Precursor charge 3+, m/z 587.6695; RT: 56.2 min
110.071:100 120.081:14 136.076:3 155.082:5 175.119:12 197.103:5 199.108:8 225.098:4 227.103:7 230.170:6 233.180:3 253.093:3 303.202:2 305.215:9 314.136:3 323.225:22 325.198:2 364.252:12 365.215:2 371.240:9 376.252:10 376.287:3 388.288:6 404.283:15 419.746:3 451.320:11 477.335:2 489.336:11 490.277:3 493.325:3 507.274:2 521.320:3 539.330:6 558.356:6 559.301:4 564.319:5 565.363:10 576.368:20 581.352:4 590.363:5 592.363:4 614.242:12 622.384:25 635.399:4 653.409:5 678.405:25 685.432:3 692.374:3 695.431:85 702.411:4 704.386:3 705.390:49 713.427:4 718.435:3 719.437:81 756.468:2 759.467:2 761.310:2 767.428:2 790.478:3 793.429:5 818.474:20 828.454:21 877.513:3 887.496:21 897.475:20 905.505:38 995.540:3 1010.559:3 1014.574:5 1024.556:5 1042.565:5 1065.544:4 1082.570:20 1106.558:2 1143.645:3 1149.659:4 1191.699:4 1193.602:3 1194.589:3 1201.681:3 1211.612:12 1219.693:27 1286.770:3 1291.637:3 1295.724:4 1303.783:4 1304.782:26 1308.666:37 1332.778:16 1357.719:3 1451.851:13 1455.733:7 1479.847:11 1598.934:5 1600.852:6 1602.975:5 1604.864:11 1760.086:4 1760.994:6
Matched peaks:
110.071 → Imm-H
305.215 → tag ion
376.287 → a1
404.283 → b1
451.320 → y1
565.363 → y2
590.363 → b2
622.384 → y3
702.411 → y4-NH3
705.390 → b3
719.437 → y4
790.478 → a4
818.474 → b4
877.513 → a5
887.496 → b5-H2O
905.505 → b5
1014.574 → a6
1024.556 → b6-H2O
1042.565 → b6
1357.719 → y9
1760.994 → precursor
Likeliest peptide: (+304.21)-VWDISHPGNK(+304.21)
ID confidence: near certain, 99%
Error: +0.0 ppm | Matched intensity: 39% | Backbone bonds with an ion: 9 of 9 | Residues whose order the peaks leave open: none

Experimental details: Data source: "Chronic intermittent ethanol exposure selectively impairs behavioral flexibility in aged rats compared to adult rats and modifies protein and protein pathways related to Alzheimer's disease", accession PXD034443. The origin of the sample is Rattus norvegicus. Recorded for this sample: material: hippocampus; time: young adult (8 weeks old at start); tmt mix: ethanol gavage and water gavage rats; fraction: 11. The digestion used trypsin. Analysis was carried out on Q Exactive HF.